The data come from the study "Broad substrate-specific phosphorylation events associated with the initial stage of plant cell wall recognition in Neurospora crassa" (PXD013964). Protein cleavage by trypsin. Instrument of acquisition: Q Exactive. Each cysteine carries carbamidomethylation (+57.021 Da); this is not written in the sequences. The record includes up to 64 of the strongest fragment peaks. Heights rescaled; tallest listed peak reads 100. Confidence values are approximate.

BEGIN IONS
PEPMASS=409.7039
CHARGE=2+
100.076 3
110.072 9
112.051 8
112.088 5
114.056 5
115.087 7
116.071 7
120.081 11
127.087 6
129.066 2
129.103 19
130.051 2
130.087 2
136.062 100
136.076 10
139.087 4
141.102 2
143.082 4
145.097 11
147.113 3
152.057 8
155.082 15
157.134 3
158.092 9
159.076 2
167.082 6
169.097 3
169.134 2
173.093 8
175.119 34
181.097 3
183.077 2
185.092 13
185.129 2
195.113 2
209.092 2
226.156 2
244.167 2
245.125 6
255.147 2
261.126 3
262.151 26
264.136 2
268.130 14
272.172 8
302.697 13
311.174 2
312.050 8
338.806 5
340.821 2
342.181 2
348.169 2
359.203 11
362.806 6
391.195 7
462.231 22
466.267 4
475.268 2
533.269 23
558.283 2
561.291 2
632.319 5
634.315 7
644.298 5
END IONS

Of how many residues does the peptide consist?
It has 8 residues.

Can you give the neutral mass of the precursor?
The m/z less the proton mass (1.00728), all multiplied by 2, is 817.393 Da.

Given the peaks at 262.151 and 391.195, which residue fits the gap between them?
That is a gap of 129.044, so it matches glutamate (E) (residue mass 129.043).

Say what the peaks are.
112.088 is Imm-R-NH3 | 114.056 is b1 | 158.092 is y1-NH3 | 167.082 is b2-H2O | 175.119 is y1 | 185.092 is b2 | 245.125 is y2-NH3 | 262.151 is y2 | 268.130 is b3-H2O | 391.195 is y3 | 462.231 is y4 | 533.269 is y5 | 634.315 is y6

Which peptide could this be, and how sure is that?
- (+42.01)-AATAAESR (0.99)